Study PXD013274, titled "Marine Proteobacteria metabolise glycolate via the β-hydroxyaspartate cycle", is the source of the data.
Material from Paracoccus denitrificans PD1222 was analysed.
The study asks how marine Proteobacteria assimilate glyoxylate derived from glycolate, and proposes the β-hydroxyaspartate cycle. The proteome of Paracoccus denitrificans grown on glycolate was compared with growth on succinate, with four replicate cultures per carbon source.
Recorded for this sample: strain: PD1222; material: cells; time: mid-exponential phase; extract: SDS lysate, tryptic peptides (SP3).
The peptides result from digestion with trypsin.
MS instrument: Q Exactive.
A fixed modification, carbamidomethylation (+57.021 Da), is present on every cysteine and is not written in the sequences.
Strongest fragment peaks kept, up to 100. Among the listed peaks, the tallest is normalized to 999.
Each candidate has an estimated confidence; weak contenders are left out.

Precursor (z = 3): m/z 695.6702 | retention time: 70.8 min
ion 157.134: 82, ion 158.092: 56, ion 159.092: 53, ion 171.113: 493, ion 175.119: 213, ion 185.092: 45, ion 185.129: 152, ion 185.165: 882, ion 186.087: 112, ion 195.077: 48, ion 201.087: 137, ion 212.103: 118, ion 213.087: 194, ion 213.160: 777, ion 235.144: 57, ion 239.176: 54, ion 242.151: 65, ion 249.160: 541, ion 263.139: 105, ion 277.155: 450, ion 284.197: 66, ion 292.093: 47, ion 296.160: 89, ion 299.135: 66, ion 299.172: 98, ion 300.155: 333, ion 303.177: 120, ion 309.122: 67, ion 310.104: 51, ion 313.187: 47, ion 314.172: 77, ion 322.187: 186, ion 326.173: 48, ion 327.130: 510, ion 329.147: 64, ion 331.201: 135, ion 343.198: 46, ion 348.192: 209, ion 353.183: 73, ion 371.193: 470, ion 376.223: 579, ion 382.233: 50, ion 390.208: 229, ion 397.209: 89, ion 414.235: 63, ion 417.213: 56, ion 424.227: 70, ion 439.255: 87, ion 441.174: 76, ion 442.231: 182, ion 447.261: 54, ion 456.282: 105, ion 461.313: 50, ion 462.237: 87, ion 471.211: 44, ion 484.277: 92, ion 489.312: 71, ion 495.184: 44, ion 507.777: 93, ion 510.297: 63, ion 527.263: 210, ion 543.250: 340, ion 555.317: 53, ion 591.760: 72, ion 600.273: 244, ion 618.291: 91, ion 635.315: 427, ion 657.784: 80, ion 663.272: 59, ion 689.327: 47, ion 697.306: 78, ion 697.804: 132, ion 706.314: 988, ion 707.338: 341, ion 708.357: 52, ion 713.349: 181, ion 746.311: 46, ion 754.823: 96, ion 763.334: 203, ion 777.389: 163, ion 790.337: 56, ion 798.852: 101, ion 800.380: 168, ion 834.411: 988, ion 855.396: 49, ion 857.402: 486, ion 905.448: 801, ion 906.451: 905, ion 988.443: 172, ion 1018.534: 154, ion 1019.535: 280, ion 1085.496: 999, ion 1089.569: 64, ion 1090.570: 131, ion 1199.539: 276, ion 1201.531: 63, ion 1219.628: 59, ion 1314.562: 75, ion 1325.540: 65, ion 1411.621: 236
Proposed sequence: LVYLANPDNPMGSWHSGAR
Estimated confidence: 99%
Alternative assignments: n/a
Mods: none; Chemical formula: C92H137N27O27S; Monoisotopic mass: 2083.9898 Da; Precursor mass error: -0.5 ppm; Backbone bonds with an ion: 16 of 18; Source protein: Aminotransferase (Pden_0652, A1AZS0)
Ion assignments: y1+ at 175.12 | y3+ at 303.18 | y4+ at 390.21 | y5+ at 527.26 | y6+ at 713.35 | y7+ at 800.38 | y8+ at 857.40 | y9+ at 988.44 | y10+ at 1085.50 | y10++ at 543.25 | y11+ at 1199.54 | y11++ at 600.27 | y12+ at 1314.56 | y12++ at 657.78 | y13+ at 1411.62 | y13++ at 706.31 | y14++ at 763.33 | y15++ at 798.85 | y16++ at 855.40 | b2+ at 213.16 | b3+ at 376.22 | b4+ at 489.31 | y1-NH3+ at 158.09 | y11-NH3++ at 591.76 | y13-H2O++ at 697.31 | y13-NH3++ at 697.80 | y14-NH3++ at 754.82 | y15-NH3++ at 790.34 | a2+ at 185.17 | a4+ at 461.31 | internal LA-CO at 157.13 | internal PD-CO at 185.09 | internal LA at 185.13 | internal AN at 186.09 | internal NP at 212.10 | internal PD at 213.09 | internal VY-CO at 235.14 | internal YL-CO at 249.16 | internal VY at 263.14 | internal YL at 277.16 | internal LAN at 299.17 | internal NPD at 327.13 | internal YLA at 348.19 | internal NPDN at 441.17 | internal VYLA at 447.26 | internal YLAN at 462.24 | imm. W at 159.09